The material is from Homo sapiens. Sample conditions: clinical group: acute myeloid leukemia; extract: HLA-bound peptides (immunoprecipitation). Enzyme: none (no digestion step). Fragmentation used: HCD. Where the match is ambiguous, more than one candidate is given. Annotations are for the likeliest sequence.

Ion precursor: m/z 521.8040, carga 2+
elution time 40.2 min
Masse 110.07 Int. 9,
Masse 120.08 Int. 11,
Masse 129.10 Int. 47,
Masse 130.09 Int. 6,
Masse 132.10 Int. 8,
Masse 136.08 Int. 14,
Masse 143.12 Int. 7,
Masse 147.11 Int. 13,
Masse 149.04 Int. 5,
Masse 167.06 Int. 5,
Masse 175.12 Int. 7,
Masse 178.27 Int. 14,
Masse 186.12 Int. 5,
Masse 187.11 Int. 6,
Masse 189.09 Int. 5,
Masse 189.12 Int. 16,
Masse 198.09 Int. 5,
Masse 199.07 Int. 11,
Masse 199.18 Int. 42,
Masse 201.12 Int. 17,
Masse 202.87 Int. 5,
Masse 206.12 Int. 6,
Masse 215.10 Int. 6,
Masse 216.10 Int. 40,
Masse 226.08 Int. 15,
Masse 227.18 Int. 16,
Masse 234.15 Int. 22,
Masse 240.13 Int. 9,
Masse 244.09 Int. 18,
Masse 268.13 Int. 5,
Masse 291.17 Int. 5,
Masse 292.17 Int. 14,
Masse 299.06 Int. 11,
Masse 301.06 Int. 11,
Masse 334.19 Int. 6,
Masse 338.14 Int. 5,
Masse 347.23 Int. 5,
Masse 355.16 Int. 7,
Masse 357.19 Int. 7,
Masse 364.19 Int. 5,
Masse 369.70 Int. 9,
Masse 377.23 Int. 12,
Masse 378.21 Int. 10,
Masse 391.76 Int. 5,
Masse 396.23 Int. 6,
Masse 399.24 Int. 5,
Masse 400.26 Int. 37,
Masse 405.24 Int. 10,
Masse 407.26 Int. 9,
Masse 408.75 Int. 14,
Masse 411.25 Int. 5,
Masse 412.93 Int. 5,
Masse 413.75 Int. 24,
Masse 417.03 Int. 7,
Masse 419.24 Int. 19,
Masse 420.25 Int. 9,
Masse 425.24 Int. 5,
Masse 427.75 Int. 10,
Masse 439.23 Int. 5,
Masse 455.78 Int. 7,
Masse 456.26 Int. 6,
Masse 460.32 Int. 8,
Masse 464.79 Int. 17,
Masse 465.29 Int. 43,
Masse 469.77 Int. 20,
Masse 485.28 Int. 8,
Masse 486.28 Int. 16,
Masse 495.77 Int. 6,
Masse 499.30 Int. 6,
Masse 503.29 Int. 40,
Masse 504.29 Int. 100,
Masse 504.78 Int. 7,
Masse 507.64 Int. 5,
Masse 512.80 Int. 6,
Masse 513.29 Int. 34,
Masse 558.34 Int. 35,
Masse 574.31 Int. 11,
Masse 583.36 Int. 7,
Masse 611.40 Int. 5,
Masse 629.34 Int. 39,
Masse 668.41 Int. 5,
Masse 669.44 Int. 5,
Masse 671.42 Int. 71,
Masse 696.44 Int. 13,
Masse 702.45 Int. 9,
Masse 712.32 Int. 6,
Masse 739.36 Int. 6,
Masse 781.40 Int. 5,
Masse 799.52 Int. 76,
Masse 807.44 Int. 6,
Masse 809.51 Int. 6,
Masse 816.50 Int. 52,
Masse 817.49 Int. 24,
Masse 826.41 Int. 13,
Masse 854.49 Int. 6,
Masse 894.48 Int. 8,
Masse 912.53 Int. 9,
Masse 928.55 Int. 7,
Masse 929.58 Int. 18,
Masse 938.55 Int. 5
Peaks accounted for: [(132.10, "y1"), (189.12, "y2"), (558.34, "y5"), (671.42, "y6"), (799.52, "y7"), (400.26, "y7++"), (928.55, "y8"), (464.79, "y8++"), (244.09, "b2"), (485.28, "b4"), (378.21, "b6++"), (854.49, "b7"), (427.75, "b7++"), (456.26, "b8++"), (391.76, "y7-NH3++"), (455.78, "y8-H2O++"), (226.08, "b2-H2O"), (355.16, "b3-NH3"), (369.70, "b6-NH3++"), (419.24, "b7-NH3++"), (894.48, "b8-NH3"), (216.10, "a2"), (512.80, "precursor-H2O++"), (513.29, "precursor-NH3++")]
Suggested sequence: NEKIRNVGL
Match confidence: very high
Modified residues: none | Formula: C44H79N15O14 | Monoisotopic mass: 1041.5931 Da | Bonds covered: 7 of 8 | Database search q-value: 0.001 | From protein: Vacuolar fusion protein CCZ1 homolog (CCZ1, P86791) | Precursor neutral mass: 1041.593 Da